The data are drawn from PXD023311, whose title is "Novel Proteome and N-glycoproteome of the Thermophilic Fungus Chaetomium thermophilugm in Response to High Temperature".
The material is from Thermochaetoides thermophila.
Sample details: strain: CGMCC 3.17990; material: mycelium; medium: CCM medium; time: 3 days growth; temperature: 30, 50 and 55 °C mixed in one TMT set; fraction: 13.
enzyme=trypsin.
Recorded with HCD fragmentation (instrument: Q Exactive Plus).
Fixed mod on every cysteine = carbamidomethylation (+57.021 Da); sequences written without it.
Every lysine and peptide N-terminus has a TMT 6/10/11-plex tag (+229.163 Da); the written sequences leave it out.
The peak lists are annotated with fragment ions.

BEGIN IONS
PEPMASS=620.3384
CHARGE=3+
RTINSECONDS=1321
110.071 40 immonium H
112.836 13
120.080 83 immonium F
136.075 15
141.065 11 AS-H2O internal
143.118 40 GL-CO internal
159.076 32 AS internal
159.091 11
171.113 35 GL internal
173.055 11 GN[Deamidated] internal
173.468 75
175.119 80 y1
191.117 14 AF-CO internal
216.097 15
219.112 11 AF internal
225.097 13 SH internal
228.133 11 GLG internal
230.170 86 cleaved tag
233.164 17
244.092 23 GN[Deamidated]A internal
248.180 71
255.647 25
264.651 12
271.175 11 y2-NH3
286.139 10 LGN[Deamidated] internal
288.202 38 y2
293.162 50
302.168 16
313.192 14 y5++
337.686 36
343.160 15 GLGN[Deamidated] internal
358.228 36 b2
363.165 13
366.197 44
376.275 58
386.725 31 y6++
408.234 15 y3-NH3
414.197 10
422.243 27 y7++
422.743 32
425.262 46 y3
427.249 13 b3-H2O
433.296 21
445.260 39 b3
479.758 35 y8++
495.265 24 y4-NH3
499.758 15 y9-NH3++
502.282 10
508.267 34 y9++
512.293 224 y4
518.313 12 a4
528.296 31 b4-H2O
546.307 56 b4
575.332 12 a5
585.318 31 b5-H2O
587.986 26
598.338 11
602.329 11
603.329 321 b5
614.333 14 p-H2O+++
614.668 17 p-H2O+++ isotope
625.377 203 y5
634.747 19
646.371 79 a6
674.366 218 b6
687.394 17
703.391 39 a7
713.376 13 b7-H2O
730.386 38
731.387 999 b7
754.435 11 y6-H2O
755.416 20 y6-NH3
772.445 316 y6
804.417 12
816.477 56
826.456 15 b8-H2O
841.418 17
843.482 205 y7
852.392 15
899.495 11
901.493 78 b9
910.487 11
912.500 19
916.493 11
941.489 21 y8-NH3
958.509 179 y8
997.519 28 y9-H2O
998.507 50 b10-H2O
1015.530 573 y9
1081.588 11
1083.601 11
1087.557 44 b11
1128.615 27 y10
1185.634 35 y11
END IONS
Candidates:
1. GASTGAGLGN[Deamidated]AFLSHIR - 0.99
Mods: deamidation on N10
Molecular formula: C78[13C]4H132N23[15N]O25
Calculated mass: 1857.9900 Da
Intensity explained: 85%
Bond coverage: 15 of 16
Source protein: Obg-like ATPase 1 (CTHT_0053310, G0SDX2)
Protein positions: 236-252
Species: Chaetomium thermophilum
Order not shown by the fragments: G1-A2